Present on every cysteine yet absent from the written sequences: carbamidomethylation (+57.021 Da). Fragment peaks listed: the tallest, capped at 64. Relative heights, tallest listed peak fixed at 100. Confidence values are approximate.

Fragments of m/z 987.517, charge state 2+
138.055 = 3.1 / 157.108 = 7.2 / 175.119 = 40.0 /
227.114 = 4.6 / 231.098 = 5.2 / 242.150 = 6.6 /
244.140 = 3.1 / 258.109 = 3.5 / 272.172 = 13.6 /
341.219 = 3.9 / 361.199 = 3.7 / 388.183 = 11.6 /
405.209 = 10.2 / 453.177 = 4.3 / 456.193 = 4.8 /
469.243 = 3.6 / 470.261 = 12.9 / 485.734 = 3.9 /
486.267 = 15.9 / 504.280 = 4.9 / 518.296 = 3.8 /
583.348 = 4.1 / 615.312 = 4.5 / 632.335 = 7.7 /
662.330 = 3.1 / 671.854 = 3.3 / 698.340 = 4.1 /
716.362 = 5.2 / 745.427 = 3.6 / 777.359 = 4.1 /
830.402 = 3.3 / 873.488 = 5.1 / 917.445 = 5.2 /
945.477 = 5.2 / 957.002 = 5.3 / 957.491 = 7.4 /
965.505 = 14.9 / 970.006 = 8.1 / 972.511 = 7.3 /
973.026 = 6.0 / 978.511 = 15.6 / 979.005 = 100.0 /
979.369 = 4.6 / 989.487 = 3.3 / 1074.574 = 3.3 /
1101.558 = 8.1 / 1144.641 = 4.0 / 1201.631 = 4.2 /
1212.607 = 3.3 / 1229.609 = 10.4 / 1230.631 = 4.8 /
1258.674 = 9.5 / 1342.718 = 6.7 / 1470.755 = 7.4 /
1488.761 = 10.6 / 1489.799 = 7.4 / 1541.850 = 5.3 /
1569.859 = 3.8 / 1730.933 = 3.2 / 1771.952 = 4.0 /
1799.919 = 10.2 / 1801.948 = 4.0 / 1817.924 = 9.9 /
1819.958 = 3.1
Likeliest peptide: RSLETENSALQLQVTER
ID confidence: 0.99
Modified residues: none
Molecular formula: C81H140N26O31
Bonds covered: 12 of 16
From protein: Lamin-B1 (LMNB1, P20700)
Residues: 51-67
Protein's organism: Homo sapiens
Stretches of unproven order: L3-E4, T5-E6, A9-L10, T15-E16
Fragment assignments:
157.108: y1-H2O
175.119: y1
227.114: b2-NH3
231.098: int ET
242.150: int LQ
244.140: b2
341.219: int LQV
388.183: y3-NH3
405.209: y3
469.243: b4-NH3
485.734: b9-H2O²⁺
486.267: b4
504.280: y4
615.312: b11²⁺
632.335: y5
671.854: b12²⁺
698.340: b6-H2O
716.362: b6
745.427: y6
830.402: b7
873.488: y7
917.445: b8
978.511: prec-H2O²⁺
979.005: prec-NH3²⁺
1101.558: b10
1144.641: y10
1212.607: b11-NH3
1229.609: b11
1258.674: y11
1342.718: b12
1470.755: b13
1488.761: y13
1799.919: b16
1817.924: y16

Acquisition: The material is from Homo sapiens. Sample details: clinical group: histologically normal; time: adult; material: monocytes; extract: basic reversed-phase peptide fractionation; method: basic reversed-phase fractionation, LTQ Orbitrap Elite; fraction: 17. Fragmented using HCD.